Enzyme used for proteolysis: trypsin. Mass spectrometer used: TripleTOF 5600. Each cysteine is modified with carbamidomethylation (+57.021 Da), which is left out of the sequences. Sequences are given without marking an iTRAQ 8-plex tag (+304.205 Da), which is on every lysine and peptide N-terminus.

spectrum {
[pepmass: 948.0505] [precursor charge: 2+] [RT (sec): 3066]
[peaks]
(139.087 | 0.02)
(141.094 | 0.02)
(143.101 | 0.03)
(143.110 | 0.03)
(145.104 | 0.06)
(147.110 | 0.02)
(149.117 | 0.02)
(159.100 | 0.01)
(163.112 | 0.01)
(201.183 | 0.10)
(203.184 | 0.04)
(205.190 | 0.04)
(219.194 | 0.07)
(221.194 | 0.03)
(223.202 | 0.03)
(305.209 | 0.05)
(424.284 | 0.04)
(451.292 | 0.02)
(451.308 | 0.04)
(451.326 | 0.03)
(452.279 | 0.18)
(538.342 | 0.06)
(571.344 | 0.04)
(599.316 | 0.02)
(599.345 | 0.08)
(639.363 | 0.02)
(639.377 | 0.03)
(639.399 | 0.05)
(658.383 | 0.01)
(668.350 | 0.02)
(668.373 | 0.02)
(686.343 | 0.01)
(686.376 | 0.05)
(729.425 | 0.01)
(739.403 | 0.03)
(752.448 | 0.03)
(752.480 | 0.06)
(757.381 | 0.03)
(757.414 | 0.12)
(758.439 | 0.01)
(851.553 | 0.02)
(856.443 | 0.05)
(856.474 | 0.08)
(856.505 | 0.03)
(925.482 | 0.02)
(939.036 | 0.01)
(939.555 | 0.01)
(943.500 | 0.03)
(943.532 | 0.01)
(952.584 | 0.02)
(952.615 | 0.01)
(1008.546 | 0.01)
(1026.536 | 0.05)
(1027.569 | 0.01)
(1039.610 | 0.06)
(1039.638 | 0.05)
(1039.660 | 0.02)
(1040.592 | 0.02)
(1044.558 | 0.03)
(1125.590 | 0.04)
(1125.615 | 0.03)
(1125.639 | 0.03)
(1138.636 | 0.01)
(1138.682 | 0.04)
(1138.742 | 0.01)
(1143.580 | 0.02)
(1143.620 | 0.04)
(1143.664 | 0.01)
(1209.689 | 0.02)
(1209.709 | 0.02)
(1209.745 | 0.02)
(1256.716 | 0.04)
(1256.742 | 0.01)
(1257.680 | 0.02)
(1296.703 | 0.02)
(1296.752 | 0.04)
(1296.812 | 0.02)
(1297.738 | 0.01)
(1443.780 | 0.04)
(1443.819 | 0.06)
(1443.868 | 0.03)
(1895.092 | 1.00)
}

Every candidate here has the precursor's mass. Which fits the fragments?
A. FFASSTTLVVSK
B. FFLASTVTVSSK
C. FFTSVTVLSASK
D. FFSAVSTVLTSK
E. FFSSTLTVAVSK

Option D, FFSAVSTVLTSK.

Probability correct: 0.99
Peak labels: 451.326 y1, 538.342 y2, 639.399 y3, 752.480 y4, 851.553 y5, 952.584 y6, 1039.638 y7, 1138.682 y8, 1209.745 y9, 1296.752 y10, 1443.819 y11, 452.279 b1, 599.345 b2, 686.376 b3, 757.414 b4, 856.474 b5, 943.532 b6, 1044.558 b7, 1143.620 b8, 1256.716 b9, 668.373 b3-H2O, 739.403 b4-H2O, 1026.536 b7-H2O, 1125.615 b8-H2O, 424.284 a1, 571.344 a2, 658.383 a3, 939.036 precursor-H2O(2+), 939.555 precursor-NH3(2+), 1895.092 precursor, 305.209 cleaved tag